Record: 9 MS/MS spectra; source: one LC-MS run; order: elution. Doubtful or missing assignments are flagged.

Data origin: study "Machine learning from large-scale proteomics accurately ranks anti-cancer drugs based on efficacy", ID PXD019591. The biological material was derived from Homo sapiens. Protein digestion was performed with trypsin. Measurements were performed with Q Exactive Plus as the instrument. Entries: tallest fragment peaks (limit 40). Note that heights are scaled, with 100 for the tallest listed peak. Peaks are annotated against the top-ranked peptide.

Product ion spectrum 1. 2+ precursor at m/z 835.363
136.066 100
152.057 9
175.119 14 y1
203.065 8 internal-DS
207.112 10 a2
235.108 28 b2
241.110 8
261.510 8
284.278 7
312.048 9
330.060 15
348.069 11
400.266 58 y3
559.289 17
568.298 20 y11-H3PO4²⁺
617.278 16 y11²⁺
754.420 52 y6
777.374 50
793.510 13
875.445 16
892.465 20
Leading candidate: YADSPGASS[Phospho]PEQPKR
P(correct): 80%
Other contenders: YADSPGAS[Phospho]SPEQPKR, probability 5%
Localization is not certain.
Precursor neutral mass: 1668.711 Da

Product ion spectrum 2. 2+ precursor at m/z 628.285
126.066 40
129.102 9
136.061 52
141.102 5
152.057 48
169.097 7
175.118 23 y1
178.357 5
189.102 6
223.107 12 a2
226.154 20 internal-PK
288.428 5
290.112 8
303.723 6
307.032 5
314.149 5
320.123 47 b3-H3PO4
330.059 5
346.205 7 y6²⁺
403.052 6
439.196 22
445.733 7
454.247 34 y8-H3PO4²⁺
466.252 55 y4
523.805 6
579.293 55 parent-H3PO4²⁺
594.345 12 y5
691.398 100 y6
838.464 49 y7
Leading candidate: SYS[Phospho]FPKPGHR
P(correct): 90%
Other contenders: S[Phospho]YSFPKPGHR, probability 5%
Localization is not certain.
Share of listed intensity explained: 63%
Precursor neutral mass: 1254.555 Da
Residues whose order the peaks leave open: S1-S3, P7-H9

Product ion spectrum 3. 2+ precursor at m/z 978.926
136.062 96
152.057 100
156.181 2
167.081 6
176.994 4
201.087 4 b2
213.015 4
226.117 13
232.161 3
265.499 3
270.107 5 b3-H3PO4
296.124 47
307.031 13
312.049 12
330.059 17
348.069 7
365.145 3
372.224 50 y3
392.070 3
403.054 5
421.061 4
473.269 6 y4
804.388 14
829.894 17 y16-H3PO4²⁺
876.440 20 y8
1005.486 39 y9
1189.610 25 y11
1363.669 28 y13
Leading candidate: AES[Phospho]PESSAIESTQSTPQK
P(correct): 90%
Share of listed intensity explained: 35%
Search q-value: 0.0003
Precursor neutral mass: 1955.837 Da
Residues whose order the peaks leave open: A1-E2, S3-E5, A8-I9, S11-S14, P16-K18

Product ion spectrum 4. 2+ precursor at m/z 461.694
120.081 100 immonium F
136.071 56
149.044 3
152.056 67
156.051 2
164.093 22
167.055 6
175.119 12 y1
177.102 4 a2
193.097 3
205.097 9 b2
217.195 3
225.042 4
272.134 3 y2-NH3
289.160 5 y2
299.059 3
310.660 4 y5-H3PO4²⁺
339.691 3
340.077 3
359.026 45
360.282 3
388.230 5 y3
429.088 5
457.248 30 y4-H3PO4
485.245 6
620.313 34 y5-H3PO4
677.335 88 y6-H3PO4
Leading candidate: FGYS[Phospho]VNR
P(correct): 95%
Share of listed intensity explained: 56%
Precursor neutral mass: 921.373 Da
Residues whose order the peaks leave open: F1-G2, Y3-S4

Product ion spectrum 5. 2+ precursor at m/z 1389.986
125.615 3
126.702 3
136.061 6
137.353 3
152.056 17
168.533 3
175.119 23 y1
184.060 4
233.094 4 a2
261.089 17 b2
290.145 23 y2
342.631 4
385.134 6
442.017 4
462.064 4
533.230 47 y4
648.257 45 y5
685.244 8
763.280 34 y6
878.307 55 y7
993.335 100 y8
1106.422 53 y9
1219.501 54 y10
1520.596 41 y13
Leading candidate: MESEGGADDS[Phospho]AEEGDLLDDDDNEDR
P(correct): 50%
Other contenders: MES[Phospho]EGGADDSAEEGDLLDDDDNEDR, probability 40%
Localization is not certain.
Precursor neutral mass: 2777.957 Da

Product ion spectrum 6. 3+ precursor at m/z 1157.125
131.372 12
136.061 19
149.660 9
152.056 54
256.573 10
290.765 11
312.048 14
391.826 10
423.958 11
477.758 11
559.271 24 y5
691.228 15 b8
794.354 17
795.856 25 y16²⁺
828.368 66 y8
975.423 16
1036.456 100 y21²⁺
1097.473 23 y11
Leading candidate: GGGGDM[Oxidation]AEPS[Phospho]EAGDAPPDDGPPGELGPDGPDGPEEK
P(correct): 60%
Precursor neutral mass: 3468.353 Da

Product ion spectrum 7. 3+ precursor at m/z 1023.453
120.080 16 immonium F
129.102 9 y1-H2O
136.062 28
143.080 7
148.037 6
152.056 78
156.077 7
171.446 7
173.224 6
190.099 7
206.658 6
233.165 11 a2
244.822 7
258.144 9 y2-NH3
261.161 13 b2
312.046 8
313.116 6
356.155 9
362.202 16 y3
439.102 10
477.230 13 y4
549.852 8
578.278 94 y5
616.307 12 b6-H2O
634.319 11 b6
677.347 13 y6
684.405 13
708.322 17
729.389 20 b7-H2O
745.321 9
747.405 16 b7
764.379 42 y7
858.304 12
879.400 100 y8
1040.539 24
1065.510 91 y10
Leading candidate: LFSGTQISTIAESEDS[Phospho]QESVDSVTDSQK
P(correct): 40%
Other contenders: LFSGTQISTIAES[Phospho]EDSQESVDSVTDSQK, probability 25%; LFSGTQIST[Phospho]IAESEDSQESVDSVTDSQK, probability 15%; LFSGTQIS[Phospho]TIAESEDSQESVDSVTDSQK, probability 10%
Localization is not certain.
Precursor neutral mass: 3067.337 Da

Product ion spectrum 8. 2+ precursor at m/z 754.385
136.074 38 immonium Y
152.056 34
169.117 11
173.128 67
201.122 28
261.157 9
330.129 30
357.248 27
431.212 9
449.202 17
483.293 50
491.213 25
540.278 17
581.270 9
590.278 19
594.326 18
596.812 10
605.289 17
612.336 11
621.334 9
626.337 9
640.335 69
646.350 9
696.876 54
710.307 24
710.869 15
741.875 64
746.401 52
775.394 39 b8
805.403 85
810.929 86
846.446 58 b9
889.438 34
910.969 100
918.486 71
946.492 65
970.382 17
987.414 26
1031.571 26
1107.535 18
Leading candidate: YATPASALAGESLEK
P(correct): 60%
Precursor neutral mass: 1506.755 Da

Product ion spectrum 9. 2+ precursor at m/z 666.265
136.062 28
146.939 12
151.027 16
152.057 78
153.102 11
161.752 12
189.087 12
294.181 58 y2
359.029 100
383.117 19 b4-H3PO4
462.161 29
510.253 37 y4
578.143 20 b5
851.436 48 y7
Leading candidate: [Gln->pyro-Glu]-QSS[Phospho]DPMLSEFK
P(correct): 55%
Other contenders: [Gln->pyro-Glu]-QS[Phospho]SDPMLSEFK, probability 35%
Localization is not certain.
Precursor neutral mass: 1330.515 Da